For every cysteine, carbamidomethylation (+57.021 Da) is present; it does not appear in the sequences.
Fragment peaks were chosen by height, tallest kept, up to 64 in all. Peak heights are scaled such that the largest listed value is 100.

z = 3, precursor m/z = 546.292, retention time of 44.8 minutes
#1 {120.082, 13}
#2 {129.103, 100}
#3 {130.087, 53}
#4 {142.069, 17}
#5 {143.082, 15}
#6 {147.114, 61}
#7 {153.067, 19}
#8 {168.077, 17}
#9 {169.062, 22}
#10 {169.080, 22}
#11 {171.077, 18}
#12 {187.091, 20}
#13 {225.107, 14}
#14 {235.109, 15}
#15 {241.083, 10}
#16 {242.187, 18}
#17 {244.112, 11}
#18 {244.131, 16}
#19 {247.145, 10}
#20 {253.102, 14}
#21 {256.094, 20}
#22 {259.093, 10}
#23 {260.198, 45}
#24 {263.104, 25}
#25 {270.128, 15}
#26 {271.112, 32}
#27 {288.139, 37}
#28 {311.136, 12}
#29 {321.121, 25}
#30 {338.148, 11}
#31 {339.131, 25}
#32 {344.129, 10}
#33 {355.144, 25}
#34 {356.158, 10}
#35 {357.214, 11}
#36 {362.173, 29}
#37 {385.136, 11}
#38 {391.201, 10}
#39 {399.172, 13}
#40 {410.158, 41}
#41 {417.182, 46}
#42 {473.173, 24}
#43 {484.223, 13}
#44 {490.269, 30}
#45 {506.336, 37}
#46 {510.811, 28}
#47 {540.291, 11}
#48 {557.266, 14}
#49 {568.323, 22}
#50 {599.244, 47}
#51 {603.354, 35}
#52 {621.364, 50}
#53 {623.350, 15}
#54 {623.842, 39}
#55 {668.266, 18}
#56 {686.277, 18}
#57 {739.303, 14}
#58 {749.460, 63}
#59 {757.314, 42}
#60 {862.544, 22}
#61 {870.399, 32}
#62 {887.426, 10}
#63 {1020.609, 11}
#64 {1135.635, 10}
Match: QGSTQDSAIKDFVLK
Probability: 0.99
Other contenders: nothing close
Modified residues: none; Monoisotopic mass: 1635.8468 Da; Bond coverage: 8 of 14; From protein: Protein disulfide-isomerase A4 (PDIA4, P13667); Protein positions: 377-391; Order taken from the database: Q1-Q5, S7-A8, F12-V13
Fragment assignments:
147.114	y1
260.198	y2
506.336	y4
621.364	y5
749.460	y6
862.544	y7
1020.609	y9
510.811	y9++
1135.635	y10
568.323	y10++
129.103	y1-H2O
130.087	y1-NH3
242.187	y2-H2O
603.354	y5-H2O
623.350	y11-H2O++
623.842	y11-NH3++
168.077	b2-H2O
169.062	b2-NH3
256.094	b3-NH3
356.158	b4-H2O
599.244	b6-H2O
686.277	b7-H2O
757.314	b8-H2O
870.399	b9-H2O
557.266	b11-H2O++
540.291	parent-H2O+++
235.109	int. DF-CO
244.131	int. KD
247.145	int. FV
263.104	int. DF
357.214	int. IKD
362.173	int. DFV
391.201	int. KDF
490.269	int. KDFV
120.082	imm(F)

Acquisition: organism=Homo sapiens. Fragmentation: HCD.